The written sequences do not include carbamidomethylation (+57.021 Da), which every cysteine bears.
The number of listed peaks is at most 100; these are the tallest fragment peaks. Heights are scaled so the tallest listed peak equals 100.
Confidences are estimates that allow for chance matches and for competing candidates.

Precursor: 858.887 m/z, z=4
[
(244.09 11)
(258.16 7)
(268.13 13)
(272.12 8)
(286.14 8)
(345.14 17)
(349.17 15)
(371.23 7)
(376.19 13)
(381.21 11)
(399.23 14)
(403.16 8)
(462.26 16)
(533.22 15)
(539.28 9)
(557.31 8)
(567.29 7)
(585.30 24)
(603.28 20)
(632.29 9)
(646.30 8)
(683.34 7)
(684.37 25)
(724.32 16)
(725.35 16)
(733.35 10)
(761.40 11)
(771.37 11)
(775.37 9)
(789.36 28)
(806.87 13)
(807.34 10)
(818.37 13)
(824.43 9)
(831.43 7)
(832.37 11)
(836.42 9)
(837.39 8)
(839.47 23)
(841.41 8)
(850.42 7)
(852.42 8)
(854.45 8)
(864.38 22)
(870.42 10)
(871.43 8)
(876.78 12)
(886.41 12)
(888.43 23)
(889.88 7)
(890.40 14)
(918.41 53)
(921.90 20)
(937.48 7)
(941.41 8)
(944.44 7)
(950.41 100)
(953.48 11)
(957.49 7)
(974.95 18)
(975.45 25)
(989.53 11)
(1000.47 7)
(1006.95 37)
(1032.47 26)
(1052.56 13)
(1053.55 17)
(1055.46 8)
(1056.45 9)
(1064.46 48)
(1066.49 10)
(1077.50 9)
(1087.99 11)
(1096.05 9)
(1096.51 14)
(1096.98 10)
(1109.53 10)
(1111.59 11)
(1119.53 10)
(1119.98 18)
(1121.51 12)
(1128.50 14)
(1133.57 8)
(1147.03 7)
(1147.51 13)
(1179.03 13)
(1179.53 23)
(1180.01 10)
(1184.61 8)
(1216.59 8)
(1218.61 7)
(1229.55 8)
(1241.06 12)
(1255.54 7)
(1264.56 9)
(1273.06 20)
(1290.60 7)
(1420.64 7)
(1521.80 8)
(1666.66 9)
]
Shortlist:
#1 GM(+15.99)PTSLWVSTTQDLGDDM(+31.99)TANLRADMDIDSK, moderate, 75%
#2 GMP(+15.99)TSLWVSTTQDLGDDM(+31.99)TANLRADMDIDSK, very weak, 5%
#3 GM(+15.99)PTSLWVSTTQDLGDDMTANLRADM(+31.99)DIDSK, very weak, 5%
Organism: Ectocarpus siliculosus | Observed mass: 3431.519 Da
Matched peaks for the first candidate: internal TQD = 345.14; y(3) = 349.17; internal PTSL = 399.23; b(4) = 403.16; y(4) = 462.26; b(6)-CH4SO = 539.28; internal PTSLW = 585.30; b(6) = 603.28; internal PTSLWV = 684.37; y(13)++ = 725.35; b(7) = 789.36; y(14)++ = 806.87; b(8)-CH4SO = 824.43; y(15)++ = 864.38; b(8)-H2O = 870.42; b(8) = 888.43; y(16)++ = 921.90; y(17)-H2O++ = 941.41; y(17)++ = 950.41; b(9) = 975.45; y(18)++ = 1006.95; y(19)-H2O++ = 1055.46; y(19)++ = 1064.46; y(20)-NH3++ = 1119.98; y(20)++ = 1128.50; y(21)++ = 1179.03; y(21)++ 13C = 1179.53; y(22)++ = 1229.55; y(23)++ = 1273.06; b(13) = 1420.64

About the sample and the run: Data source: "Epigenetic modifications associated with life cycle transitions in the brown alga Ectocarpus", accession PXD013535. Sample origin: Ectocarpus siliculosus. The peptides come from proteins digested with trypsin. Instrument: Q Exactive HF-X (fragmentation by HCD).